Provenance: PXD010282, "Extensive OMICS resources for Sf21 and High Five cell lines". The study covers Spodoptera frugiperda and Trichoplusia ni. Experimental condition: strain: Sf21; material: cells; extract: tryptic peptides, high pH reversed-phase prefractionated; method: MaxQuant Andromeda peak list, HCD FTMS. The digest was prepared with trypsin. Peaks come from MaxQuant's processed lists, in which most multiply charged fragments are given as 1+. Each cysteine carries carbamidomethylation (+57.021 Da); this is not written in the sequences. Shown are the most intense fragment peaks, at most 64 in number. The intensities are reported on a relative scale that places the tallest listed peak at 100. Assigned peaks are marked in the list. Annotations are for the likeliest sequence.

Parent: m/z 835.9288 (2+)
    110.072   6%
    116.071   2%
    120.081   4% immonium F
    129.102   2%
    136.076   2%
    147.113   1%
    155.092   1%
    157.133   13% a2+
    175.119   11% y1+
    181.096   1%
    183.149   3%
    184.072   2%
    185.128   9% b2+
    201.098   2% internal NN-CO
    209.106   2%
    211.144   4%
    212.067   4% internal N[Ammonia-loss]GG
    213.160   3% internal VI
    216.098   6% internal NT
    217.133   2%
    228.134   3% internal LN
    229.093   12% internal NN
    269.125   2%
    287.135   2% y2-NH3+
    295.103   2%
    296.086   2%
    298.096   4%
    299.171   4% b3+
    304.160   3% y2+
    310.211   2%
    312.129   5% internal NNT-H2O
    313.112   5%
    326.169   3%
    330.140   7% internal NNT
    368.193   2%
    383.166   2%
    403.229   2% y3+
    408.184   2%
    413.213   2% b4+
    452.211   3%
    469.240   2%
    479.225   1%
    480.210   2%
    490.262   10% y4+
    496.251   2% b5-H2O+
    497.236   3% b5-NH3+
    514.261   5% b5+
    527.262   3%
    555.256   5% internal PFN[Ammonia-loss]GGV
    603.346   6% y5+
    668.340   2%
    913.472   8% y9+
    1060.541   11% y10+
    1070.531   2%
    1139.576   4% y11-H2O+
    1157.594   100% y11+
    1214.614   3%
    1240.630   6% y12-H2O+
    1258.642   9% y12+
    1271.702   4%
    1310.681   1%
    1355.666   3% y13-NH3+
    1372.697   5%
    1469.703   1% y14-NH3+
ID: ALNNTPFN[Ammonia-loss]GGVISVER - 0.70; else none of these - 0.30